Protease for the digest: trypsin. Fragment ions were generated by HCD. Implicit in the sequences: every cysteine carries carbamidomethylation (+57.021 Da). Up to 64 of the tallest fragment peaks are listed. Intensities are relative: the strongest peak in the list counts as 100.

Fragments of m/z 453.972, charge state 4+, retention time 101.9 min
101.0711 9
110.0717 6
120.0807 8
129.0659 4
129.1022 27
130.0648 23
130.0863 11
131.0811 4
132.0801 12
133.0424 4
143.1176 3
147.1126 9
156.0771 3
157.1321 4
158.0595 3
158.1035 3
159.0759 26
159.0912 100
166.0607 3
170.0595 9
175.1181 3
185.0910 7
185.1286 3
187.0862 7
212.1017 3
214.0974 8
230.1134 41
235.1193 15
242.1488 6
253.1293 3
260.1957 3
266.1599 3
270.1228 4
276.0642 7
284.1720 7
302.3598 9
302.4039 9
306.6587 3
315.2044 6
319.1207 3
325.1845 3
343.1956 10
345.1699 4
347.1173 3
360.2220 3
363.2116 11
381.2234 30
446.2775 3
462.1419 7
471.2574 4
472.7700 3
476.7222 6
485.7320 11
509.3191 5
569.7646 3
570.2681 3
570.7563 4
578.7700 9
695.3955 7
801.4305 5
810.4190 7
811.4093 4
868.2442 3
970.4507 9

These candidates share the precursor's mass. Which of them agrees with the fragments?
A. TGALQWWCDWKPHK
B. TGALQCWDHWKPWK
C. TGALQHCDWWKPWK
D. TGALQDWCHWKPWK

A; TGALQWWCDWKPHK. b and y ions that find a matching peak: 13 for A, 5 for B, 5 for C and 5 for D.

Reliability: almost certain
Fragment matches:
* 101.0711 = imm. Q
* 110.0717 = imm. H
* 129.0659 = internal-GA
* 129.1022 = y1-H2O+
* 130.0863 = y1-NH3+
* 131.0811 = a2+
* 133.0424 = imm. C(cam)
* 147.1126 = y1+
* 157.1321 = internal-AL-CO
* 159.0759 = b2+
* 159.0912 = imm. W
* 185.1286 = internal-AL
* 212.1017 = b3-H2O+
* 230.1134 = b3+
* 235.1193 = internal-PH
* 242.1488 = internal-LQ
* 266.1599 = y2-H2O+
* 276.0642 = internal-CD
* 284.1720 = y2+
* 315.2044 = a4+
* 319.1207 = internal-WC-CO
* 325.1845 = b4-H2O+
* 343.1956 = b4+
* 347.1173 = internal-WC
* 363.2116 = y3-H2O+
* 381.2234 = y3+
* 462.1419 = internal-WCD
* 471.2574 = b5+
* 476.7222 = y7-H2O++
* 485.7320 = y7++
* 509.3191 = y4+
* 569.7646 = y8-H2O++
* 570.2681 = y8-H2O++ 13C
* 578.7700 = y8++
* 695.3955 = y5+
* 810.4190 = y6+
* 811.4093 = y6+ 13C
* 970.4507 = y7+